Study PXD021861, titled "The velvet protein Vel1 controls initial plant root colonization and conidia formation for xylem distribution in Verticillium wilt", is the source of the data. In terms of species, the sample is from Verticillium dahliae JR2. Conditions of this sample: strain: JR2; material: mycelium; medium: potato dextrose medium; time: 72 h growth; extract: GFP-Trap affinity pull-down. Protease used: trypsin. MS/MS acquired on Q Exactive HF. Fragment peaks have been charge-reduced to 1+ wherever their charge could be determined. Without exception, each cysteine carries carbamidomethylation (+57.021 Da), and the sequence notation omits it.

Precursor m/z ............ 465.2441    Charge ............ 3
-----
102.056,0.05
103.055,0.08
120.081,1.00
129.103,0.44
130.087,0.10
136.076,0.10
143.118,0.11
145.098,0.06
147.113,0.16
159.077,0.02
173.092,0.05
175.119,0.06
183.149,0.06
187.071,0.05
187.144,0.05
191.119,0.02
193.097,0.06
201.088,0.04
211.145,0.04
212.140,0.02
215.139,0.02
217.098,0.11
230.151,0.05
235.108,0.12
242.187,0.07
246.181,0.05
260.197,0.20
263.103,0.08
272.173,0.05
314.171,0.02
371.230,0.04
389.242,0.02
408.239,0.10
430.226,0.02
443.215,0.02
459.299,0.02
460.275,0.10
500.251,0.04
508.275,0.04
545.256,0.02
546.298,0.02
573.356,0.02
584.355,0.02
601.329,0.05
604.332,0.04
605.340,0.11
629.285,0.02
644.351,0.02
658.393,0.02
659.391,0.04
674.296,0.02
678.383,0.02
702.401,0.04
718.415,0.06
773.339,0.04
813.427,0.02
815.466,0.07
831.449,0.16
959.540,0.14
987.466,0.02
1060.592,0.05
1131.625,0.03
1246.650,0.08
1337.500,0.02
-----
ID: FDATKEEIAEIK
Est. probability: 0.99
Elemental formula: C62H100N14O22 | Error: -2.3 ppm | Protein match: DUF1014 domain-containing protein (BJF96_g3479, A0A2J8DKW5) | Observed mass: 1392.710 Da
Labelled peaks:
Imm-E	102.056
Imm-F	120.081
y1-H2O	129.103
y1-NH3	130.087
int. AT-CO	145.098
y1	147.113
int. DA-CO	159.077
int. AT	173.092
int. DA	187.071
int. AE	201.088
int. TK-H2O	212.140
int. TK	230.151
a2	235.108
y2-H2O	242.187
y2	260.197
b2	263.103
int. EIA	314.171
y3-H2O	371.230
y3	389.242
int. EEIA	443.215
y4	460.275
y5	573.356
y6	702.401
y7-H2O	813.427
y7	831.449
y8	959.540
b9-H2O	987.466
y9	1060.592
y10	1131.625
y11	1246.650